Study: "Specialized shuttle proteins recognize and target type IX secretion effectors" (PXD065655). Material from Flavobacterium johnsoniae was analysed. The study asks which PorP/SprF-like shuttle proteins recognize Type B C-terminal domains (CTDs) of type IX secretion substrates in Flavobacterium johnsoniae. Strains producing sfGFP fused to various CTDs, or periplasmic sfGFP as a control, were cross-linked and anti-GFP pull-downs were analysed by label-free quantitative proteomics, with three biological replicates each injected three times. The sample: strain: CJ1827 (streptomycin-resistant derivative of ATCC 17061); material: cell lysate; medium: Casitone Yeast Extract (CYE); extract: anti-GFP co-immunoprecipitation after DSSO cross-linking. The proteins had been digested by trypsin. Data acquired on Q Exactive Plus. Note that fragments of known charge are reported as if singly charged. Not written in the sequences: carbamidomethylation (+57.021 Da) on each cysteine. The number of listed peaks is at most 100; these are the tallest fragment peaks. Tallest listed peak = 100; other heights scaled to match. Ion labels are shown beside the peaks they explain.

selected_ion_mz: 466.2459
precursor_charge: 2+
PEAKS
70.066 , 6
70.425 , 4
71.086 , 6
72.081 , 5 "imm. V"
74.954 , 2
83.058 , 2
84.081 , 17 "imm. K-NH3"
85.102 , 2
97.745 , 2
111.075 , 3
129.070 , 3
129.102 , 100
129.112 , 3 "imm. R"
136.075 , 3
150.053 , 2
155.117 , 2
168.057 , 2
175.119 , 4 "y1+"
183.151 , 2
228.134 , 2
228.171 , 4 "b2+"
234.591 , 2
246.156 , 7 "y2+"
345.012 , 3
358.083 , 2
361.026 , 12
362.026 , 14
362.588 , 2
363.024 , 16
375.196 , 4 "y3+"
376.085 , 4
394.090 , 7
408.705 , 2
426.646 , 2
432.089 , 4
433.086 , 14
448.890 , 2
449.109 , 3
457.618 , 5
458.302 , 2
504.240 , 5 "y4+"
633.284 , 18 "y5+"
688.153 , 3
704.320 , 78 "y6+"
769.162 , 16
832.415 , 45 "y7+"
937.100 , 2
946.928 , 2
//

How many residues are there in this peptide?
Residue count: 8.

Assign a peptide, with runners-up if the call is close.
VKAEEEAR
Reliability: 99%

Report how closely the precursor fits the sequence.
The computed m/z is 466.2458; the error is therefore +0.2 ppm.